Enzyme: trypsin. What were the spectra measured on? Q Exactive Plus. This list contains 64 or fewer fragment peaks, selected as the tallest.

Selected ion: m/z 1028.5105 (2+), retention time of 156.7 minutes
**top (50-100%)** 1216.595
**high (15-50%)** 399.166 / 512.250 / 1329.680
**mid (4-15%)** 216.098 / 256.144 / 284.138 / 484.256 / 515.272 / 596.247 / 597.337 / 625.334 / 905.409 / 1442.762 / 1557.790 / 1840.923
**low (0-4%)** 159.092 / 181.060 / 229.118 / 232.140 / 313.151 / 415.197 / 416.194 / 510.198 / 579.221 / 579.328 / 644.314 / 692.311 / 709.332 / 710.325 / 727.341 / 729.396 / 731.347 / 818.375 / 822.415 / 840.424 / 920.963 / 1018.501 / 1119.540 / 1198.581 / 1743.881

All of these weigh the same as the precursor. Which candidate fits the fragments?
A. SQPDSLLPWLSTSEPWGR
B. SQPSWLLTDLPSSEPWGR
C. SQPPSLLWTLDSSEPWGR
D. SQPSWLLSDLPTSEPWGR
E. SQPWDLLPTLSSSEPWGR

SQPWDLLPTLSSSEPWGR, labeled E. Tally of matched b and y ions: 9 for A, 10 for B, 10 for C, 9 for D and 19 for E.

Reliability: high, 99%
Ions assigned: 159.09: immonium W | 216.10: b2+ | 229.12: DL internal | 232.14: y2+ | 256.14: PW-CO internal | 284.14: PW internal | 313.15: b3+ | 399.17: PWD internal | 415.20: WDL internal | 512.25: PWDL internal | 515.27: y4+ | 596.25: b5-H2O+ | 625.33: PWDLL internal | 644.31: y5+ | 709.33: b6-H2O+ | 727.34: b6+ | 731.35: y6+ | 818.38: y7+ | 822.42: b7-H2O+ | 840.42: b7+ | 905.41: y8+ | 920.96: y16++ | 1018.50: y9+ | 1119.54: y10+ | 1198.58: y11-H2O+ | 1216.60: y11+ | 1329.68: y12+ | 1442.76: y13+ | 1557.79: y14+ | 1743.88: y15+ | 1840.92: y16+